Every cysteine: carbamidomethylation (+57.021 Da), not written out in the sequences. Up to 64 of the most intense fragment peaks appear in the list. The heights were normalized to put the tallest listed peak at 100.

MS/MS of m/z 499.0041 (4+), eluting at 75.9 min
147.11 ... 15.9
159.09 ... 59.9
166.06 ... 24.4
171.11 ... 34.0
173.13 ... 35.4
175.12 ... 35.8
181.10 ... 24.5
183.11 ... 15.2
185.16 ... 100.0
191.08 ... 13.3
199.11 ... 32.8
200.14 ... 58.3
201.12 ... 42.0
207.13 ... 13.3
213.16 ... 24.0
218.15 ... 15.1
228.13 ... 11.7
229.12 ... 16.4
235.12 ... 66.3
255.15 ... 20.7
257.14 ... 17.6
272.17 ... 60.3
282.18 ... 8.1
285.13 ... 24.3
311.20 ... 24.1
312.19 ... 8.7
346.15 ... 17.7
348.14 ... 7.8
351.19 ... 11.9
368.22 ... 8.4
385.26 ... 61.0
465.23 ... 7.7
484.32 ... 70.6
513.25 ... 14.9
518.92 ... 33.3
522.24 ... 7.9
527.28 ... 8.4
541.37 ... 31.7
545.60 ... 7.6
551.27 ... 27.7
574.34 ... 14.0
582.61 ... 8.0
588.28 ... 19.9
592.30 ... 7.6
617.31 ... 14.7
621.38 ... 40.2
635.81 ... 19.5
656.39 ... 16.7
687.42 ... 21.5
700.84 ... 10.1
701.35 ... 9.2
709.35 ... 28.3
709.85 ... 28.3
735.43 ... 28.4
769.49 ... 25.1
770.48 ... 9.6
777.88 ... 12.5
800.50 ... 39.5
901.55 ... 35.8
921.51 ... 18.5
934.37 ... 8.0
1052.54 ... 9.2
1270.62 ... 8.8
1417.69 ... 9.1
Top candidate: LVEPHFSMMWNHVIPR (secure)
Monoisotopic mass: 1991.9862 Da | Precursor error: +0.5 ppm | Cleavages seen: 14 of 15 | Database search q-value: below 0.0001 | From protein: Pirin family protein (MXAN_2232, Q1DA70) | Location: 150-165 | Measured neutral mass: 1991.987 Da
Ion assignments:
147.11 ... 15.9 = none
159.09 ... 59.9 = imm(W)
166.06 ... 24.4 = none
171.11 ... 34.0 = none
173.13 ... 35.4 = none
175.12 ... 35.8 = y1
181.10 ... 24.5 = none
183.11 ... 15.2 = none
185.16 ... 100.0 = a2
191.08 ... 13.3 = none
199.11 ... 32.8 = none
200.14 ... 58.3 = none
201.12 ... 42.0 = internal VE-CO
207.13 ... 13.3 = internal PH-CO
213.16 ... 24.0 = b2
218.15 ... 15.1 = none
228.13 ... 11.7 = none
229.12 ... 16.4 = internal VE
235.12 ... 66.3 = internal PH
255.15 ... 20.7 = y2-NH3
257.14 ... 17.6 = internal HF-CO
272.17 ... 60.3 = y2
282.18 ... 8.1 = none
285.13 ... 24.3 = internal HF
311.20 ... 24.1 = y5^2
312.19 ... 8.7 = none
346.15 ... 17.7 = none
348.14 ... 7.8 = none
351.19 ... 11.9 = none
368.22 ... 8.4 = y6^2
385.26 ... 61.0 = y3
465.23 ... 7.7 = none
484.32 ... 70.6 = y4
513.25 ... 14.9 = none
518.92 ... 33.3 = y12^3
522.24 ... 7.9 = none
527.28 ... 8.4 = none
541.37 ... 31.7 = none
545.60 ... 7.6 = none
551.27 ... 27.7 = y13^3
574.34 ... 14.0 = none
582.61 ... 8.0 = none
588.28 ... 19.9 = none
592.30 ... 7.6 = y9^2
617.31 ... 14.7 = none
621.38 ... 40.2 = y5
635.81 ... 19.5 = y10^2
656.39 ... 16.7 = none
687.42 ... 21.5 = none
700.84 ... 10.1 = y11-NH3^2
701.35 ... 9.2 = none
709.35 ... 28.3 = y11^2
709.85 ... 28.3 = y11^2 isotope
735.43 ... 28.4 = y6
769.49 ... 25.1 = none
770.48 ... 9.6 = none
777.88 ... 12.5 = y12^2
800.50 ... 39.5 = none
901.55 ... 35.8 = none
921.51 ... 18.5 = y7
934.37 ... 8.0 = none
1052.54 ... 9.2 = y8
1270.62 ... 8.8 = y10
1417.69 ... 9.1 = y11

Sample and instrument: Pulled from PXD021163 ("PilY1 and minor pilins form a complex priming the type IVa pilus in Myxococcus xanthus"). The sample material stems from Myxococcus xanthus DK 1622. The study asks how PilY1 and four minor pilins contribute to type IVa pilus extension in Myxococcus xanthus. Label-free proteomics was used on whole-cell extracts of cells grown on CTT agar and on pull-downs of tagged PilY1.3 or PilW3 against tagged GFP controls, to find interaction partners within the pilus machine. Sample details: strain: DK1622 derivative. enzyme=trypsin. Acquisition instrument: Q Exactive.